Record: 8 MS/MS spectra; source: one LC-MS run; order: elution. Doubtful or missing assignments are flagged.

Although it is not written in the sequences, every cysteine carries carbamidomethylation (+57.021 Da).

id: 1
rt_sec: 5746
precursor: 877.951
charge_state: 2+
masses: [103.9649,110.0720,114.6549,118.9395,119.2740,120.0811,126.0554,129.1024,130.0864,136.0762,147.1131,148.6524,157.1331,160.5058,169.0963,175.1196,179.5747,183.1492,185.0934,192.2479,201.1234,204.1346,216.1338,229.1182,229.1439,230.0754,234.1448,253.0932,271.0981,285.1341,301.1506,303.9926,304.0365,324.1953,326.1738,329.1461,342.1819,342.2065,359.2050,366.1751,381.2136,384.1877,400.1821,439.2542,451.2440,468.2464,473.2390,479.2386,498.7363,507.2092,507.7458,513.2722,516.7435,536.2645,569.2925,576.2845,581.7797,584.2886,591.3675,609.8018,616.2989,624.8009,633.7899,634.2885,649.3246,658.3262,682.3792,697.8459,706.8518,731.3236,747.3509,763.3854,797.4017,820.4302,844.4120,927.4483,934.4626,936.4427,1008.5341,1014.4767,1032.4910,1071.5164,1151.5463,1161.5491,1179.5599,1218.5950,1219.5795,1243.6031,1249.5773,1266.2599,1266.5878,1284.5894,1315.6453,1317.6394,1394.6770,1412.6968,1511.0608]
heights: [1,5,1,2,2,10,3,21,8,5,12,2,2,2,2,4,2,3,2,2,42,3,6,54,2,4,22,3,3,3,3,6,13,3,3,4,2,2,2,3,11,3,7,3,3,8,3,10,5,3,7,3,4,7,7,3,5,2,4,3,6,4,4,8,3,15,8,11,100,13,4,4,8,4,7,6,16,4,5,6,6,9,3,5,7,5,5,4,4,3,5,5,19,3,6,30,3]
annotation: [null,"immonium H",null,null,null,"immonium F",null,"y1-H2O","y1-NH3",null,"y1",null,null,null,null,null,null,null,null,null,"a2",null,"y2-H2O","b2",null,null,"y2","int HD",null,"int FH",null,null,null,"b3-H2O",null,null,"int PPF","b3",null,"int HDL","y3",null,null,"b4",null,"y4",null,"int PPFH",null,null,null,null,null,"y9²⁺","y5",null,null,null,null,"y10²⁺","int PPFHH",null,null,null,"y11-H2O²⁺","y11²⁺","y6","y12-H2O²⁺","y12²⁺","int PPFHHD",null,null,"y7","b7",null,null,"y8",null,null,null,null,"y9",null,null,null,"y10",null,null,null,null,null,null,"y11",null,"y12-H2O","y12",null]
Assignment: DLLPPFHHDLTSFSK picked at isotope +1 - firm, 99%

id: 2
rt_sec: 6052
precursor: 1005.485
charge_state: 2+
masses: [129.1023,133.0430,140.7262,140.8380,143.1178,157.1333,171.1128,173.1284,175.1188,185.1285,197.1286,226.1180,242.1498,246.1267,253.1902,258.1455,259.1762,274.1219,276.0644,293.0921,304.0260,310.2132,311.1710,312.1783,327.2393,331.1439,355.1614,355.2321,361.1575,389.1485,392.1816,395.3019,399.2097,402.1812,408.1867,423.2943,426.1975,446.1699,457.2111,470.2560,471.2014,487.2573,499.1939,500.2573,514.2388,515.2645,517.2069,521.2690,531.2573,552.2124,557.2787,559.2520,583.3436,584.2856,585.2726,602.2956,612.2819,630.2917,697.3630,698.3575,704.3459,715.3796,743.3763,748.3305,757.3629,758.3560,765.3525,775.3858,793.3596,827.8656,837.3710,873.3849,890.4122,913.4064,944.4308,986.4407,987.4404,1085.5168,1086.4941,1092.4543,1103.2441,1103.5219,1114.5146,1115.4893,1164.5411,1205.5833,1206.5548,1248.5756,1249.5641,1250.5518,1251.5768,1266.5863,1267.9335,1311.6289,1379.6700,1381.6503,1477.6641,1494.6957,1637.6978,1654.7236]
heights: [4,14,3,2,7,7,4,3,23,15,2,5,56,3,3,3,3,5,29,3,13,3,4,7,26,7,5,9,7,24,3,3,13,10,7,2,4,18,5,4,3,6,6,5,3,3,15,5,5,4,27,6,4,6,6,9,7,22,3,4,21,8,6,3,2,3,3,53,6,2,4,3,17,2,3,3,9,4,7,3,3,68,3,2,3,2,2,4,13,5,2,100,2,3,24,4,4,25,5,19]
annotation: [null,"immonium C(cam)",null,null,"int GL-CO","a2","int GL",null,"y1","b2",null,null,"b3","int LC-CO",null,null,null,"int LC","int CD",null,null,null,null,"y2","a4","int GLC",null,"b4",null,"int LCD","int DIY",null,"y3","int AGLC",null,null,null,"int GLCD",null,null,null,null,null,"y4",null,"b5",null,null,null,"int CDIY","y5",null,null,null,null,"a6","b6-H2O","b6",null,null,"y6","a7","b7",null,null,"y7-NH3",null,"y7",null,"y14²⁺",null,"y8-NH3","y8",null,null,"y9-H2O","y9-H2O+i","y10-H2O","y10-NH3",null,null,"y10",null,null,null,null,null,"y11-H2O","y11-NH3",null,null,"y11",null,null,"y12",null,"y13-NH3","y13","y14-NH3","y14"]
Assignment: LAGLCDIYVNDAFGTSHR picked at isotope +1 - firm, 99%
Organism: Helicobacter cinaedi

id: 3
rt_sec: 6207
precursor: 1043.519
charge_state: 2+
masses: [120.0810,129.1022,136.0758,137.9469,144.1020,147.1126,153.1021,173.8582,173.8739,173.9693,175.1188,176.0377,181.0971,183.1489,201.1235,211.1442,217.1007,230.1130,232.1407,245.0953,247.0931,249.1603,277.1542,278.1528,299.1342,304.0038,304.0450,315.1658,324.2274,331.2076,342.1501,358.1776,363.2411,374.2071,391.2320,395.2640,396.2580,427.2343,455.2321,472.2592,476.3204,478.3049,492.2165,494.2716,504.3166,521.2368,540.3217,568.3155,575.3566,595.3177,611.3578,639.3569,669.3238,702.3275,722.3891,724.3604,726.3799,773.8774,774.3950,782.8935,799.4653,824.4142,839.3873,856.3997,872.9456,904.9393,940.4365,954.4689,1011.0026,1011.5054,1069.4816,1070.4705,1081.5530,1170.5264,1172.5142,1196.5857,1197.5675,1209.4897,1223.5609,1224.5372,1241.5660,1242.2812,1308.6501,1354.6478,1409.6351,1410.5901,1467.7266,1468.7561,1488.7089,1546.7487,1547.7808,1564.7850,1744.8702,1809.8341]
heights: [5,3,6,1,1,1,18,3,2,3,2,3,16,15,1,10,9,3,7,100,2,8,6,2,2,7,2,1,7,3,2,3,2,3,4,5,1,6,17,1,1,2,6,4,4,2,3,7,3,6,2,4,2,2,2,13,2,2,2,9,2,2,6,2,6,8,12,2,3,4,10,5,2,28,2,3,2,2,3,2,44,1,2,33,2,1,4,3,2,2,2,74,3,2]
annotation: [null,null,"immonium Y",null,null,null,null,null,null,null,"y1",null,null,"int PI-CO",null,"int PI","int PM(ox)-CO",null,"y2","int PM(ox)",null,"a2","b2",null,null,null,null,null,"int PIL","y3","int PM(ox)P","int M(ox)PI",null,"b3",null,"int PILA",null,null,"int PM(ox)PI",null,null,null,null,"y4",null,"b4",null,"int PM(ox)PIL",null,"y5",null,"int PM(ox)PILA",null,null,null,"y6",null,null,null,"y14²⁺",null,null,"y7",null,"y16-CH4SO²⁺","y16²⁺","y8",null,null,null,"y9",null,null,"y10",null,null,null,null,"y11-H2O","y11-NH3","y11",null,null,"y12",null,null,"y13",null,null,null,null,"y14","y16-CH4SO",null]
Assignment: LYPM(ox)PILATETDETYVGR picked at isotope +1 - firm, 99%
Organism: Helicobacter cinaedi

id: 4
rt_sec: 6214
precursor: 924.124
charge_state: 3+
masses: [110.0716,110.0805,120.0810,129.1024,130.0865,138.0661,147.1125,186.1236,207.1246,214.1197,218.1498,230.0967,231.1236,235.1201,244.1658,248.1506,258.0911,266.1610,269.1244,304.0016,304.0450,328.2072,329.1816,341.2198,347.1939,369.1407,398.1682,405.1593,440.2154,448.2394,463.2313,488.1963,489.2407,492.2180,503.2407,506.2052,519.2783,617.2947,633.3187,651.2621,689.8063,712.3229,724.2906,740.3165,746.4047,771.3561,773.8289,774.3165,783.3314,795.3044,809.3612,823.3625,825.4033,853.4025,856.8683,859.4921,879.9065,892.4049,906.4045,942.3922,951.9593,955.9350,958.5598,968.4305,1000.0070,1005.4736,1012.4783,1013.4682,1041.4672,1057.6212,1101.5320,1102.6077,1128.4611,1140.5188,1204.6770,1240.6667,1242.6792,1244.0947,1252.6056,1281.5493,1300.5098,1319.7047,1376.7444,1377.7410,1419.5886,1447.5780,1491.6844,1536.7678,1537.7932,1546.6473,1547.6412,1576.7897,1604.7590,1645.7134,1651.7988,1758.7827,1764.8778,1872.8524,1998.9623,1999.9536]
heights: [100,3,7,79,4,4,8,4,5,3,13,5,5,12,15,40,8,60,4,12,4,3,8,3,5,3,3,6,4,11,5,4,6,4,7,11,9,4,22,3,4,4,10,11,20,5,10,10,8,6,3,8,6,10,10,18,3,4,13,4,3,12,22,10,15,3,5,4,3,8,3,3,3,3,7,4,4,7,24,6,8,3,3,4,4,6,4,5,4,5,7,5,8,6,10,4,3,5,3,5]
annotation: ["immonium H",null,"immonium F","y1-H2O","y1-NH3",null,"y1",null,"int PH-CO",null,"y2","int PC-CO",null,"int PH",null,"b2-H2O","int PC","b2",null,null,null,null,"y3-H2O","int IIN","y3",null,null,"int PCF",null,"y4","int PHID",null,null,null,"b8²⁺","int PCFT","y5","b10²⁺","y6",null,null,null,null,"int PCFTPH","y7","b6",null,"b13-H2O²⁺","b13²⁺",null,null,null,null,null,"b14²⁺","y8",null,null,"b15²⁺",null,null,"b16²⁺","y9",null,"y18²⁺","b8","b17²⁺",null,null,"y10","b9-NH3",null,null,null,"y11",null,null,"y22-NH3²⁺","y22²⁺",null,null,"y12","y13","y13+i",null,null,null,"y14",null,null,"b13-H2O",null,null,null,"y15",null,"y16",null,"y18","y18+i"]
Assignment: HKPCFTPHIDCGDFVVIINATEAK picked at isotope +1 - firm, 99%
Organism: Helicobacter cinaedi

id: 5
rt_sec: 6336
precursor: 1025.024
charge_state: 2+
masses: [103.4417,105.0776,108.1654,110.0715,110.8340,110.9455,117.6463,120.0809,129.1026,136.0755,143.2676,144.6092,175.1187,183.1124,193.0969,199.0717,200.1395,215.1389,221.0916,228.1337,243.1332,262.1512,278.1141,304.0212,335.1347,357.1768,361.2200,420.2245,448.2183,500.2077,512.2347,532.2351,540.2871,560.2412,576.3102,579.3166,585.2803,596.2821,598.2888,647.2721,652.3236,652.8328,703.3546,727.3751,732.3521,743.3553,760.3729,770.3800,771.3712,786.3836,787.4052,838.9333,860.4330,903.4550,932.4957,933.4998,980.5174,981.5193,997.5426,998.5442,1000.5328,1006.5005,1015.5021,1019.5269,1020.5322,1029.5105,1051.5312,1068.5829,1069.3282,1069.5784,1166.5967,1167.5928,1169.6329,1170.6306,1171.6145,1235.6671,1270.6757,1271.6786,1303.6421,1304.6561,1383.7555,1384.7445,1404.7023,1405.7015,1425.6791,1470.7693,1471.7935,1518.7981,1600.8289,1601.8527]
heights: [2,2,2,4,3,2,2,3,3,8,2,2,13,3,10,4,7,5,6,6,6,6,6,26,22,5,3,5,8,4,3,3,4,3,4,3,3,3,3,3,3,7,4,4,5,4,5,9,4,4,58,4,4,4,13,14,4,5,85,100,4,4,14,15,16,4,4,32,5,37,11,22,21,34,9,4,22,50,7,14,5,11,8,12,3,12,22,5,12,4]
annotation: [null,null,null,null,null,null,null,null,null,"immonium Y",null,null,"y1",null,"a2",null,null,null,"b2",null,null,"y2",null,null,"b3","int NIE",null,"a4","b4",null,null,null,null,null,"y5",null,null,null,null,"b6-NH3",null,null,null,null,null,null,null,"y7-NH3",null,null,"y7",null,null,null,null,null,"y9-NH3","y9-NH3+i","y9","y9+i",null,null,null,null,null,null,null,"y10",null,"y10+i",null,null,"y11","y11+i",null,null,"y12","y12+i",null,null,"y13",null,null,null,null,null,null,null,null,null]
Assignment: GYNIESLTTAPIPNSNLSR picked at isotope +2 - good, 90%
Organism: Helicobacter cinaedi

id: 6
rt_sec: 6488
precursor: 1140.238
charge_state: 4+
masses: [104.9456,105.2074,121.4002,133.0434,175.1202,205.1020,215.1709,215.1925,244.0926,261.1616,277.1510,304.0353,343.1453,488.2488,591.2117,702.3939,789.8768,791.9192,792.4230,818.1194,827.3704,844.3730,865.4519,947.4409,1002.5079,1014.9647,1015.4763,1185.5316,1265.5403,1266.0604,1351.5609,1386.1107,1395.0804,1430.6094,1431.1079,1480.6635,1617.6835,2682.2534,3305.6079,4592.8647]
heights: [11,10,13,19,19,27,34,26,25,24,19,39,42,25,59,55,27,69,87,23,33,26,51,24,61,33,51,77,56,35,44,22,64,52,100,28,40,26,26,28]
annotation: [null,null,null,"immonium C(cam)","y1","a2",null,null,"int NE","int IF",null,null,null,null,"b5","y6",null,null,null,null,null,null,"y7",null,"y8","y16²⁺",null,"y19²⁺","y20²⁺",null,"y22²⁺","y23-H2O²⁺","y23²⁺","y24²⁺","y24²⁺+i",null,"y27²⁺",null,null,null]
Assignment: MTDNEIFLCSICN(deam)VASGDCPEDCKYCTQSVHYGTQIQR - tentative, 55%; else MTDNEIFLCSICNVASGDCPEDCKYCTQSVHYGTQIQR picked at isotope +1 - speculative, 35%
The 1 Da shift has two readings: isotope or deamidation.
Organism: Helicobacter cinaedi

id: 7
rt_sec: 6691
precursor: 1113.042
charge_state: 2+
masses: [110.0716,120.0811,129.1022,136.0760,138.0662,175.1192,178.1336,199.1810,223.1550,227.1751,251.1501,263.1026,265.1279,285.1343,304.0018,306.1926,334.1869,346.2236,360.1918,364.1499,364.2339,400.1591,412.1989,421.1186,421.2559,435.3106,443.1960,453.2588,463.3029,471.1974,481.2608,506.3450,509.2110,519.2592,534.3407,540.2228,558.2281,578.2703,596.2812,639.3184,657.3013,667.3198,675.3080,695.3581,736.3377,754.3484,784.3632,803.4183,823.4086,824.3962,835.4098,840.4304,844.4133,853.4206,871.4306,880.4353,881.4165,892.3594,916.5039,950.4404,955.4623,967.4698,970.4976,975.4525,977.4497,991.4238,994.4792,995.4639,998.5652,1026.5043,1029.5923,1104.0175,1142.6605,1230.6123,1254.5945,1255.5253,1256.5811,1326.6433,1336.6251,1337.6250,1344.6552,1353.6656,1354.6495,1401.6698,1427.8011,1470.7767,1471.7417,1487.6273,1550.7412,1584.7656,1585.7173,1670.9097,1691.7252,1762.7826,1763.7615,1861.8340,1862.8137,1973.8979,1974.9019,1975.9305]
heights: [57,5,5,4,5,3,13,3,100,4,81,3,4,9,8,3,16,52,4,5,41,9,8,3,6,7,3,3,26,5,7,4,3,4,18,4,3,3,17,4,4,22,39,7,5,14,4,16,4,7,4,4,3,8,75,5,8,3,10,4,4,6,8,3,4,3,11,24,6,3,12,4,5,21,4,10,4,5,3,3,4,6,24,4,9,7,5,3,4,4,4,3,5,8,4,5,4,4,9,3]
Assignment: unidentified

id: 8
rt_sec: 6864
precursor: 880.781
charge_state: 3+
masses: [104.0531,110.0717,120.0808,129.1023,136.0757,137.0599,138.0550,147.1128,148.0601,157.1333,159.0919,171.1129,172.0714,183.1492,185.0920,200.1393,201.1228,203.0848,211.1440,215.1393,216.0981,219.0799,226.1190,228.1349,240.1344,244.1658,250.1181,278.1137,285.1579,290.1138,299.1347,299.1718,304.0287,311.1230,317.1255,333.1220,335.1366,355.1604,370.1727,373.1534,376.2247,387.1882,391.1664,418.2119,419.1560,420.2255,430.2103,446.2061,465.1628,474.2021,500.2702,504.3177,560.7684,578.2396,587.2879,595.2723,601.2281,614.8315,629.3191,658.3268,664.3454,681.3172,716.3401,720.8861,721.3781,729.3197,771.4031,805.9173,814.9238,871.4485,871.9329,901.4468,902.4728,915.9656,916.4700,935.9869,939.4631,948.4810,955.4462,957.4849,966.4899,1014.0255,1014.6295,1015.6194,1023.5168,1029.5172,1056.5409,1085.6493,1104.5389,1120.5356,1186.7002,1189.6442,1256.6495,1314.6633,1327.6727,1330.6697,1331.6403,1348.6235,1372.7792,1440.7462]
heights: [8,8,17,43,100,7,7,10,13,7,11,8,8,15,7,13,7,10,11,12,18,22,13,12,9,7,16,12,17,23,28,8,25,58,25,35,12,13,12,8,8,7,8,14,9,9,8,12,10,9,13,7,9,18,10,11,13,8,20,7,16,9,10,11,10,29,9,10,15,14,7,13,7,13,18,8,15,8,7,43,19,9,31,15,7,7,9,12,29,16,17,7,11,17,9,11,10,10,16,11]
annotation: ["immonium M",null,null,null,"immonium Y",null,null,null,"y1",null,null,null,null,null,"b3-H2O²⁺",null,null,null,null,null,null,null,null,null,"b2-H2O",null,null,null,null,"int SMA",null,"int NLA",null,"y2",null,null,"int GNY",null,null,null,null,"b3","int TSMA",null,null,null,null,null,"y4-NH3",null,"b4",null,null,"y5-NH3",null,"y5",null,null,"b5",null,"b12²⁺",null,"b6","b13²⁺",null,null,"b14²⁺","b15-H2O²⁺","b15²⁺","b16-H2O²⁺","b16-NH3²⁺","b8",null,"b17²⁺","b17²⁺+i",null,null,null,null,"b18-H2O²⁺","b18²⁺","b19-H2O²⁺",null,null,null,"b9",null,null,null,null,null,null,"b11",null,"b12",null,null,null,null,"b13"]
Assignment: KEEIESGKQNLAITSMATILGNYE picked at isotope +1 - firm, 99%
Organism: Helicobacter cinaedi

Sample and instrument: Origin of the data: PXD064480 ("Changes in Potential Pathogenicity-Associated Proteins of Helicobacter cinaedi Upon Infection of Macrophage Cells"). Biological source: Helicobacter cinaedi CCUG 18818 = ATCC BAA-847. Bacterial cells lysed in SDS/urea, reduced with DTT, alkylated with iodoacetamide, trypsin digested, StageTip desalted; nanoLC on 50 cm C18 column, Q Exactive HF-X DDA top-15 HCD; Mascot and X! Tandem search. Sample details: strain: ATCC BAA-847. Protease for the digest: trypsin.